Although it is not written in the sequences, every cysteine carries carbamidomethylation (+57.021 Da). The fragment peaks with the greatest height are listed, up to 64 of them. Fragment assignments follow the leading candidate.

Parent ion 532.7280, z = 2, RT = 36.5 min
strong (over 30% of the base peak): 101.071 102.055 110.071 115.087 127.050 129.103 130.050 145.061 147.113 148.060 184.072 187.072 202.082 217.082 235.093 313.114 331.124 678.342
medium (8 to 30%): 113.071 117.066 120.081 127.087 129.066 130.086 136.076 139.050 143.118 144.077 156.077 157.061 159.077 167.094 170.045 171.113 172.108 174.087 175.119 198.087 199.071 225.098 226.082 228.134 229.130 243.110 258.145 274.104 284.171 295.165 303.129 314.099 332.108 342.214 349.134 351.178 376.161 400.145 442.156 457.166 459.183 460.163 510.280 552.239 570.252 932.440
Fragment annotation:
- y1 +E, 148.060
- y2 +S, 235.093
- y3 +N, 349.134
- b2 +GS, 145.061
- b3 +G, 202.082
- b4 +E, 331.124
- y1-H2O, 130.050
- y2-H2O, 217.082
- y3-NH3, 332.108
- y4-H2O, 459.183
- y4-NH3, 460.163
- b2-H2O, 127.050
- b3-H2O, 184.072
- b4-H2O, 313.114
- b5-H2O, 400.145
- b6-H2O, 457.166
- b7-H2O, 570.252
- a2, 117.066
- a3, 174.087
- a4, 303.129
- internal-SGI, 258.145
- internal-SGE, 274.104
- Q immonium, 101.071
- E immonium, 102.055
Likeliest peptide: GSGESGIQNSE
Est. probability: 0.99
Theoretical neutral mass: 1063.4418 Da | Error: -0.3 ppm | Matched intensity: 47% | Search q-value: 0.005 | Precursor neutral mass: 1063.441 Da | Specificity: one end was not made by the enzyme | Order not fixed by the main ion series: G1-S2, S5-Q8

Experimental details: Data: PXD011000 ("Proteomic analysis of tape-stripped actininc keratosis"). Derived from Homo sapiens. Sample conditions: material: skin stratum corneum (tape strip); clinical group: normal skin. Proteins were proteolysed with trypsin. Run on Q Exactive, fragmented with HCD.